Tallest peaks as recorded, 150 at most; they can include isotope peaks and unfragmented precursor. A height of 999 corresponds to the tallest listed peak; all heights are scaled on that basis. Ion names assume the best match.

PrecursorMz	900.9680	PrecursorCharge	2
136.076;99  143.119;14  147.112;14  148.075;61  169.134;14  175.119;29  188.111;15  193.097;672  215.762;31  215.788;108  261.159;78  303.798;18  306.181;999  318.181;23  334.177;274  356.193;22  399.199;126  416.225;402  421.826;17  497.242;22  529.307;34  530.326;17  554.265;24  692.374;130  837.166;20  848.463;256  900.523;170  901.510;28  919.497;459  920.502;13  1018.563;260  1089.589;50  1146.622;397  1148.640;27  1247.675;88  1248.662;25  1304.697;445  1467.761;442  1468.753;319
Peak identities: 175.119 is y1+, 416.225 is y4+, 529.307 is y5+, 692.374 is y6+, 848.463 is y8+, 919.497 is y9+, 1018.563 is y10+, 1146.622 is y12+, 1247.675 is y13+, 1304.697 is y14+, 1467.761 is y15+, 334.177 is b2+, 497.242 is b3+, 554.265 is b4+, 399.199 is y4-NH3+, 193.097 is a1+, 306.181 is a2+, 136.076 is Y immonium, 920.502 is y9+ M+1, 1468.753 is y15+ M+1
Rank 1: [Carbamidomethyl]-YLYGTGAVAGVYLPGSR, about even, 60%
Precursor neutral mass: 1799.921 Da

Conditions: The sample was sourced from Mus musculus. The sample: strain: C57BL/6; material: knee joint cartilage; health: osteoarthritis (anterior cruciate ligament transection). The peptides result from digestion with trypsin. Source instrument: Q Exactive HF.